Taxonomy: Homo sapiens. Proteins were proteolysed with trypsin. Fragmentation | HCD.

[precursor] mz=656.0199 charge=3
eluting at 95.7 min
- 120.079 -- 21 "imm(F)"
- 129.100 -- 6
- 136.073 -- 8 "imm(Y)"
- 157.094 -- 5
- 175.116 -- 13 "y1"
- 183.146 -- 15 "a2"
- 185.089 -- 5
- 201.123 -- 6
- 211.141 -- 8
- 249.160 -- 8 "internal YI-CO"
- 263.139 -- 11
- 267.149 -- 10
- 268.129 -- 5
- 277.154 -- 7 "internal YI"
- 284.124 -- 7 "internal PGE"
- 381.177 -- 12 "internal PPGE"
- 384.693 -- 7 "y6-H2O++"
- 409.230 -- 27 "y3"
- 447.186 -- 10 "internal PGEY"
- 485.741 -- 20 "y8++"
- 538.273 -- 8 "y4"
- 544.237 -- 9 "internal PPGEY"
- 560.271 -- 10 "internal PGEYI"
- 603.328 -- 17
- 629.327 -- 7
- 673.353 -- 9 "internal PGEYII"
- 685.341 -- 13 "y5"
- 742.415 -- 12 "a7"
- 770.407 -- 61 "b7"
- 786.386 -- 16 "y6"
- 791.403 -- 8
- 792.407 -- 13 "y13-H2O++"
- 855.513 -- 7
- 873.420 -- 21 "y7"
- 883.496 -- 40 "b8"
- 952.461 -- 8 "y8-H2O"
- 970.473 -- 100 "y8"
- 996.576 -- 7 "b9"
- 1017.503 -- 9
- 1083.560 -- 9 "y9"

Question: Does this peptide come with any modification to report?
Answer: The answer is no.

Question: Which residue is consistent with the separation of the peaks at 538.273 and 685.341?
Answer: The gap equals 147.068 and corresponds to phenylalanine (F), which has a residue mass of 147.068.

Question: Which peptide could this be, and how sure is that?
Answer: LPPGEYIIIPSTFEPHR
Probability: 99%